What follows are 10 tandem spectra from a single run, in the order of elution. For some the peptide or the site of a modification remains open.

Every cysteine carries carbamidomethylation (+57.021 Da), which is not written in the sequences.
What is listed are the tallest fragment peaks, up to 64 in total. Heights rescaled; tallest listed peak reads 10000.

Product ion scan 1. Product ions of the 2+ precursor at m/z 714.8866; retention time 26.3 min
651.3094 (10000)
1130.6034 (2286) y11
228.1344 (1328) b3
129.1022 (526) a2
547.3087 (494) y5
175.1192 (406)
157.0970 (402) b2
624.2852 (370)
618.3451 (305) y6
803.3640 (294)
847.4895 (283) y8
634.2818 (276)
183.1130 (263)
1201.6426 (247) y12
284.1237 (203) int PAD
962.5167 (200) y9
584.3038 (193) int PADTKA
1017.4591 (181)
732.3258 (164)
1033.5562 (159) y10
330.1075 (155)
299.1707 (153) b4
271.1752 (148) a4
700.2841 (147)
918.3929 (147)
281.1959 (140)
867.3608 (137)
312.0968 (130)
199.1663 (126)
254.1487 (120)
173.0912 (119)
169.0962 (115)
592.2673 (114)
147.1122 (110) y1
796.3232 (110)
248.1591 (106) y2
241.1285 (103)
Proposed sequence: GVAAPADTKAPTTTK
P(correct): 99%
PTMs: none
Precursor mass error: -2.4 ppm
Cleavage: one end was not made by the enzyme

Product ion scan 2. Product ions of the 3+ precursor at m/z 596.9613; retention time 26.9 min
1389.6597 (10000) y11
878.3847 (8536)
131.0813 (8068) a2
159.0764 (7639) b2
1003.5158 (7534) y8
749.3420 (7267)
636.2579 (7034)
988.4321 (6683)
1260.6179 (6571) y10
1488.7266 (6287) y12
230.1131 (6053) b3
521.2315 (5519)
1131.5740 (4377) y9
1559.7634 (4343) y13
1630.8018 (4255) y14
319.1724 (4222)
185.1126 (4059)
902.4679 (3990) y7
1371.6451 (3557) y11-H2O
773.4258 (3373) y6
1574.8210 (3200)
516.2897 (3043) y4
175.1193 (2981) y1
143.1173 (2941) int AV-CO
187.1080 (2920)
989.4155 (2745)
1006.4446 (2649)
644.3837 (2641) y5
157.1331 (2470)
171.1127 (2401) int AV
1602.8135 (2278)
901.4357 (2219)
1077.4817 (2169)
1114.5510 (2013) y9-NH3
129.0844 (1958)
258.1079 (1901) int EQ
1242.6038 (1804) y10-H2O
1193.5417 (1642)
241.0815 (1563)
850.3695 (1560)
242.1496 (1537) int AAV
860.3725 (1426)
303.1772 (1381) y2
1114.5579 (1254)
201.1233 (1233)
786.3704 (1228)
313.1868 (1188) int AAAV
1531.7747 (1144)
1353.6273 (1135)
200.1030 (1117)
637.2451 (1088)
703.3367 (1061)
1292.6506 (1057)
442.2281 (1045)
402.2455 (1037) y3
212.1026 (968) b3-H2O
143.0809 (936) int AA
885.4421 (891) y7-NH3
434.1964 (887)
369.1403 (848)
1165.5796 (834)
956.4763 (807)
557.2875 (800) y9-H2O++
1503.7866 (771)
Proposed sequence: SAAAVEEQTEEKNVQR
P(correct): 99%
PTMs: none
Precursor mass error: -1.6 ppm
Cleavage: one end was not made by the enzyme

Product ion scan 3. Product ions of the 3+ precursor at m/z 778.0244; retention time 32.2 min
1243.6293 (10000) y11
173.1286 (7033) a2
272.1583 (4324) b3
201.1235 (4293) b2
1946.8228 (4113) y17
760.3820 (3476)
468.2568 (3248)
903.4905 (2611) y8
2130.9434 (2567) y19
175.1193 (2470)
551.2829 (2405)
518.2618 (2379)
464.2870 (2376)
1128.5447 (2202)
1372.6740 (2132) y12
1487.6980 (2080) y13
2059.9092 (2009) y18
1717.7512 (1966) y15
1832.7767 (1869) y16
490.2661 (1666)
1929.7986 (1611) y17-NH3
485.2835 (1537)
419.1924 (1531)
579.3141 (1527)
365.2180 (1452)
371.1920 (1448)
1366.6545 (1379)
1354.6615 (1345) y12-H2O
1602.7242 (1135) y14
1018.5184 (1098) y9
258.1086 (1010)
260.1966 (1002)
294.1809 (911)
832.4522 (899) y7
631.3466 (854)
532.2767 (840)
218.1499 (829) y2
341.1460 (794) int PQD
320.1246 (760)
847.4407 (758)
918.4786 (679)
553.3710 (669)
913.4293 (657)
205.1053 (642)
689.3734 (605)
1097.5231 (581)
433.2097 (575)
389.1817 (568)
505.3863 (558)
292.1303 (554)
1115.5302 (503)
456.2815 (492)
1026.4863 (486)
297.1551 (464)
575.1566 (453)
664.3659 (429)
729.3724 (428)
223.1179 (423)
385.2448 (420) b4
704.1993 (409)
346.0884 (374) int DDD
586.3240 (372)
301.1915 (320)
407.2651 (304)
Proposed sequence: SIALNDDDDEPQDATEREVAK at M+1
P(correct): 99%
PTMs: none

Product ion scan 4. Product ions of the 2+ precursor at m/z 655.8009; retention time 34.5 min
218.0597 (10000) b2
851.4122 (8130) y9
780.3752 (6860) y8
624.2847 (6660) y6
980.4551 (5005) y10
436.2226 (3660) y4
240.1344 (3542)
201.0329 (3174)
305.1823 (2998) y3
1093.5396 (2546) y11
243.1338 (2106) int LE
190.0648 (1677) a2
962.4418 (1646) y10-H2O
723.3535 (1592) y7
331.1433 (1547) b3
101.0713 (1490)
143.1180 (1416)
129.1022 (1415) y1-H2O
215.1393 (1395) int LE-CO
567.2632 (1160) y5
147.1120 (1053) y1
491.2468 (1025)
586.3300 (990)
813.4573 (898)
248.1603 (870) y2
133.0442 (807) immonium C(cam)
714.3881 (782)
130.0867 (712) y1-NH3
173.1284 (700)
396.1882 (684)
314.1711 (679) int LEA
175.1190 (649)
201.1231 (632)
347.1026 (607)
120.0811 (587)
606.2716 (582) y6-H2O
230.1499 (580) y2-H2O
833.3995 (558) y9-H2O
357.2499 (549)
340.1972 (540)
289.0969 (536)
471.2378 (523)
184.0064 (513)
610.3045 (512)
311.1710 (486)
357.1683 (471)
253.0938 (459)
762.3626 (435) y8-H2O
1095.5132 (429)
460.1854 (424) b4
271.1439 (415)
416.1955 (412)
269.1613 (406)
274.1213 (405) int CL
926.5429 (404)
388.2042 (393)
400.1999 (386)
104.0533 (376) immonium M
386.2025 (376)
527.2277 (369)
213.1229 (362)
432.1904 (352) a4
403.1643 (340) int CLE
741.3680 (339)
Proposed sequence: GCLEAGVGMMGTK
P(correct): 99%
PTMs: only the fixed ones
Precursor mass error: +3.3 ppm
Cleavage: one end was not made by the enzyme

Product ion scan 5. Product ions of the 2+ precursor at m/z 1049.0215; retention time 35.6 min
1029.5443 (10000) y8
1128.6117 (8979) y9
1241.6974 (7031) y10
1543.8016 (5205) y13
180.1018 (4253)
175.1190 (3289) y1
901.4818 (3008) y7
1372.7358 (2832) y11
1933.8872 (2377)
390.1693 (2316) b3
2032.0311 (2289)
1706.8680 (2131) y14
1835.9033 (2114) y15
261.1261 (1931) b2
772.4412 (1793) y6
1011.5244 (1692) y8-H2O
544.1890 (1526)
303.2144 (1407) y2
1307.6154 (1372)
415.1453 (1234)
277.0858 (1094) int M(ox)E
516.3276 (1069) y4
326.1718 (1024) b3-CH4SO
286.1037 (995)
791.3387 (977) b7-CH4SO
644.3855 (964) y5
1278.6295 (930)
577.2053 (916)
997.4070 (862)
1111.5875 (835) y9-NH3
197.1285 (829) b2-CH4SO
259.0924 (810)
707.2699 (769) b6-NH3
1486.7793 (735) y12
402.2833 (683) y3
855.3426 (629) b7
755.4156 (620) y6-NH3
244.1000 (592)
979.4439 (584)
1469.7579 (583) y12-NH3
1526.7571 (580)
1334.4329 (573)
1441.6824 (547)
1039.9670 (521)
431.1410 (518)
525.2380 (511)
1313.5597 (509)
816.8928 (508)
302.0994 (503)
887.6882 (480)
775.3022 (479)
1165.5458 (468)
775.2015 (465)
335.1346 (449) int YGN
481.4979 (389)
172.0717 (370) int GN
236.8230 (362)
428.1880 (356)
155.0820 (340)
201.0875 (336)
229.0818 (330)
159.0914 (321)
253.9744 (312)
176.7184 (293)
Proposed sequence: LM(ox)EYGNMLVQEQQNVKR at M+1
P(correct): 99%
PTMs: oxidation on M2

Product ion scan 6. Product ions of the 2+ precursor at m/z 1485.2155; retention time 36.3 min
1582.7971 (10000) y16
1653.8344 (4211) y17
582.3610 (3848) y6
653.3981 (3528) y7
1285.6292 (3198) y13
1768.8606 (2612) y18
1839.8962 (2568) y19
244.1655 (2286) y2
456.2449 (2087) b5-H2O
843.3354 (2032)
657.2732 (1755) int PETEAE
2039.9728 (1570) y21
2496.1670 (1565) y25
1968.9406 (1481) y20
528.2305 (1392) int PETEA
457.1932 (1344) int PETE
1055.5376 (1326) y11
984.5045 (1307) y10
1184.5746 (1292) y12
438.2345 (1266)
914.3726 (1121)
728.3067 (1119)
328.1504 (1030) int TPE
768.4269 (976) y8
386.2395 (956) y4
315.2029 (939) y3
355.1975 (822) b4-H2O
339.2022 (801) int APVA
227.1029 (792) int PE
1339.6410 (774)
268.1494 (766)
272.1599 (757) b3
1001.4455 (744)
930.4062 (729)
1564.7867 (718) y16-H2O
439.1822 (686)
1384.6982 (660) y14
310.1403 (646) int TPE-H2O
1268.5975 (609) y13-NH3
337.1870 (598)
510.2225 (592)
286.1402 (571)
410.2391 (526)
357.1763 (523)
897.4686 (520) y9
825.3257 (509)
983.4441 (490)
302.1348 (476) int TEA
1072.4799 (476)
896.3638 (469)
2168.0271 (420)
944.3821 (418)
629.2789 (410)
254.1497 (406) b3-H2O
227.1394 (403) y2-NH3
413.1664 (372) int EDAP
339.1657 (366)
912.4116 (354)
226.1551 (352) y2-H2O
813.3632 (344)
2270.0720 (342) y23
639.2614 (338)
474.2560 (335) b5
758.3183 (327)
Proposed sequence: AVTTTPETEAEADAPTVTEASEDAPVAAPK
P(correct): 99%
PTMs: none
Precursor mass error: +4.3 ppm
Cleavage: one end was not made by the enzyme

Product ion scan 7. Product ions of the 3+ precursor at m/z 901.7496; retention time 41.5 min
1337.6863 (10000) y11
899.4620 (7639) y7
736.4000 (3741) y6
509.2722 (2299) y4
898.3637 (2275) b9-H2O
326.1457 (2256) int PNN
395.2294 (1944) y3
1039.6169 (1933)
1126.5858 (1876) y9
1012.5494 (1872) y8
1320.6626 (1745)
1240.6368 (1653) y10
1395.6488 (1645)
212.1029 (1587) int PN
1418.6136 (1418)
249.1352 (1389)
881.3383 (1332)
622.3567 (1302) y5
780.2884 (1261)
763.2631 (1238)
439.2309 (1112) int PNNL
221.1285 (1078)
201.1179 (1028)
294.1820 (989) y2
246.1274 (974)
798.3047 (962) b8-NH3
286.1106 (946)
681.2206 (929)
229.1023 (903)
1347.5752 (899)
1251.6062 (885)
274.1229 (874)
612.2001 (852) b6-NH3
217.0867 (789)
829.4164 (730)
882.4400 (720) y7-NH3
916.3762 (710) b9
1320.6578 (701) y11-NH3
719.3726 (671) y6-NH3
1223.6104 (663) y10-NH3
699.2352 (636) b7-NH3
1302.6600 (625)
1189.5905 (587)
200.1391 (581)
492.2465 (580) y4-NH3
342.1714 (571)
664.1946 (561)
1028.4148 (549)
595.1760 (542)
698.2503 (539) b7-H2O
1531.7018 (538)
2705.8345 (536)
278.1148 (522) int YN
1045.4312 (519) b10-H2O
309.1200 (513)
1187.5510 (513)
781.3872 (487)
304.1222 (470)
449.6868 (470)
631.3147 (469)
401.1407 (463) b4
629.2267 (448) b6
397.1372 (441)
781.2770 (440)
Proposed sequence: NGNN(deam)NNSVTFSSEPNNLYNLNTFK
P(correct): 45%
Other contenders: N(deam)GNNNNSVTFSSEPNNLYNLNTFK - 35%; NGN(deam)NNNSVTFSSEPNNLYNLNTFK - 10%
Positional isomers that this scan does not fully resolve.

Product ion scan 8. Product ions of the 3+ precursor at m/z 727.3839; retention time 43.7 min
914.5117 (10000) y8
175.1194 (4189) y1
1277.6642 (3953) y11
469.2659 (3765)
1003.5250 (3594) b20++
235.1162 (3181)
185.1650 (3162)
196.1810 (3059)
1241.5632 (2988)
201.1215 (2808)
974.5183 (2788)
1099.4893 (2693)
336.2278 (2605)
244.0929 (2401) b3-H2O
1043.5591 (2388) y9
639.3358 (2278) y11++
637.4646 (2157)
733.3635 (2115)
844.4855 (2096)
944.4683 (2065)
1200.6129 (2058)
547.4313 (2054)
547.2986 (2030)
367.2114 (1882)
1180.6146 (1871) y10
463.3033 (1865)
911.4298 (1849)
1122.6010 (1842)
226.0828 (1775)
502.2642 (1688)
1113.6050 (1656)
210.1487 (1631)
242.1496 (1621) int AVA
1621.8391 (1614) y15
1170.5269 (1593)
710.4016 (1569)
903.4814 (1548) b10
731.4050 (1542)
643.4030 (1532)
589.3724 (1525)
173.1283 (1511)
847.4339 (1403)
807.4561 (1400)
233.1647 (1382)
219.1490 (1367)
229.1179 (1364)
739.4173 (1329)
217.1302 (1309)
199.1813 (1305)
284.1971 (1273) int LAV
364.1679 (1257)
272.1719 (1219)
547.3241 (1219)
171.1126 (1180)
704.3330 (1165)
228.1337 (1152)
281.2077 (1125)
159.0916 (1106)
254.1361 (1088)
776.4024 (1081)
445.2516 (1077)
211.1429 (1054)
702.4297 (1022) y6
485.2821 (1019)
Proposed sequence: SSSLLAVASSPHEPDILMLGR
P(correct): 90%
PTMs: none
Precursor mass error: -0.4 ppm
Cleavage: one end was not made by the enzyme

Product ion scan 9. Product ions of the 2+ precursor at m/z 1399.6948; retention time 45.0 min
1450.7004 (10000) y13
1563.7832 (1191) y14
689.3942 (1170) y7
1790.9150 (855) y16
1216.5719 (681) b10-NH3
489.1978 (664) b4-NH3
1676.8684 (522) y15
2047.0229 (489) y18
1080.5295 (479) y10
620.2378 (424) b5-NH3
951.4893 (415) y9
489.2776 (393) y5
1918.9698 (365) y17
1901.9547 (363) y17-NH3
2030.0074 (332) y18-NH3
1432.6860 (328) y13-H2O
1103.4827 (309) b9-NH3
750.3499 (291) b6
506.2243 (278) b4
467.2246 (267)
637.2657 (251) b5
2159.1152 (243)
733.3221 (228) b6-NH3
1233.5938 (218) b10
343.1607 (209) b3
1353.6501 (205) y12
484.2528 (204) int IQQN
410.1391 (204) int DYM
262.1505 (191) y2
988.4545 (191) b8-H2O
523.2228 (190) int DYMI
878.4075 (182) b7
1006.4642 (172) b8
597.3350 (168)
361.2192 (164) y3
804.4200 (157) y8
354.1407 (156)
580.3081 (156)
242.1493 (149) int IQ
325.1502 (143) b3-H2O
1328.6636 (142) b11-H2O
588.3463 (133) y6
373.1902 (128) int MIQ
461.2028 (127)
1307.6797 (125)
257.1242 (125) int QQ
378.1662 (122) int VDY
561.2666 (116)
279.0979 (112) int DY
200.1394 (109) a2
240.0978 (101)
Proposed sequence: QVDYMIQQNLIPCIEFDTVGAVSR at M+2
P(correct): 99%
PTMs: only the fixed ones

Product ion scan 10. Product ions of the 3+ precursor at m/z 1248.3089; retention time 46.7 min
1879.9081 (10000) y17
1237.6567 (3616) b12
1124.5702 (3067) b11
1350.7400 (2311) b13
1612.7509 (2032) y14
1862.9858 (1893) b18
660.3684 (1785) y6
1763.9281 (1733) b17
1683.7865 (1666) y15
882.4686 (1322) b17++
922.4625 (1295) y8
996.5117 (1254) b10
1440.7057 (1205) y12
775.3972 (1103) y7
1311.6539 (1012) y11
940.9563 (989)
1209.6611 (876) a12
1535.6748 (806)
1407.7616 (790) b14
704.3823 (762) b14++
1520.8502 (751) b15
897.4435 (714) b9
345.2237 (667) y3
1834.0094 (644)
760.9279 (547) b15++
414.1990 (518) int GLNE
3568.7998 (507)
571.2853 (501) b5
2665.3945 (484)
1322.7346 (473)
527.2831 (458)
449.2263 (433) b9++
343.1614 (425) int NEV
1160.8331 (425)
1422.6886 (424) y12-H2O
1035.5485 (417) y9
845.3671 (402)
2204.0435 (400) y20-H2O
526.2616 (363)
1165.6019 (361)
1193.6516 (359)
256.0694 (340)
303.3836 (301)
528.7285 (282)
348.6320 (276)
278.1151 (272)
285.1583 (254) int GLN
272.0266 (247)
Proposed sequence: VDEARPSAAVQILGLNEVPVAGDEFEIFDSLDVAR at M+1
P(correct): 99%
PTMs: none

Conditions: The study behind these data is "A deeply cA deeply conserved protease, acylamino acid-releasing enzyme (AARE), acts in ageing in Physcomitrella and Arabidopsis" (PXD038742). The digesting enzyme was trypsin. Run on Q Exactive.